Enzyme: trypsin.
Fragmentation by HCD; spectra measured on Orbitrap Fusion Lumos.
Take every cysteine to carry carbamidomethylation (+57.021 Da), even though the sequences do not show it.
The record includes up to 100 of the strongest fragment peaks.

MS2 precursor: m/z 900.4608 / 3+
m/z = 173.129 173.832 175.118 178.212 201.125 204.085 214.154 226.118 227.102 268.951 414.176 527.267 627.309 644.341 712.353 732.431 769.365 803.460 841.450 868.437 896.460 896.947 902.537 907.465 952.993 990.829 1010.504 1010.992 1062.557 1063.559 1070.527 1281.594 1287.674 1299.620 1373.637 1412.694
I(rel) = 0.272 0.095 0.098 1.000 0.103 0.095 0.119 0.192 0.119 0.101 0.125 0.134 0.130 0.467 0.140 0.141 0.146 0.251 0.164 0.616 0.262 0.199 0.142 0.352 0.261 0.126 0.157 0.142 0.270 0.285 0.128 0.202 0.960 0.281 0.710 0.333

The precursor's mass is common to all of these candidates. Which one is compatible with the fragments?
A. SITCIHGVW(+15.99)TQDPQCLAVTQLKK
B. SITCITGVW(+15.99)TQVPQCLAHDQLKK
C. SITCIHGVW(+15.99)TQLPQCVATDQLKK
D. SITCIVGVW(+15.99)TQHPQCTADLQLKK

C, sequence SITCIHGVW(+15.99)TQLPQCVATDQLKK. Ion matches (b and y): 6 for A, 1 for B, 13 for C and 1 for D.

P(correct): 90%
Ion assignments:
- 173.129: a2
- 201.125: b2
- 226.118: internal-PQ
- 644.341: y11++
- 712.353: b6
- 732.431: y6
- 769.365: b7
- 803.460: y7
- 868.437: b8
- 902.537: y8
- 907.465: y15-H2O++
- 1062.557: y9
- 1063.559: y9 isotope
- 1070.527: b9
- 1281.594: b11-H2O
- 1287.674: y11
- 1299.620: b11
- 1412.694: b12